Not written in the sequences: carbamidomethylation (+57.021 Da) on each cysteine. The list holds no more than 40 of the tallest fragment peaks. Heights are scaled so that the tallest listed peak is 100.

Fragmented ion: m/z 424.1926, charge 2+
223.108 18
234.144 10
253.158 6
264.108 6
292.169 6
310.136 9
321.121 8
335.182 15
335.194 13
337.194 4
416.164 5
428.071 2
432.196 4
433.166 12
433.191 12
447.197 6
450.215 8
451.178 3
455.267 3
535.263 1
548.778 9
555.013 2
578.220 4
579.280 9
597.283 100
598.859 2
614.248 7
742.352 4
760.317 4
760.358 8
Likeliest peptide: SYFDTSK (prob. 99%)
PTMs: none
Calculated monoisotopic mass: 846.3759 Da
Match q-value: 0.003
Species: Flavobacterium johnsoniae
Precursor neutral mass: 846.371 Da
Cleavage: one end was not made by the enzyme
Residues the ladder does not order: S6-K7
Ions assigned: a2 = 223.11 | y2 = 234.14 | y3 = 335.19 | y4-NH3 = 433.19 | y4 = 450.22 | y5-H2O = 579.28 | y5 = 597.28 | b5 = 614.25 | y6-H2O = 742.35 | y6 = 760.36

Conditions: Sample origin: Flavobacterium johnsoniae. Sample details: medium: CYE medium. The proteins had been digested by trypsin. Instrument: timsTOF Pro.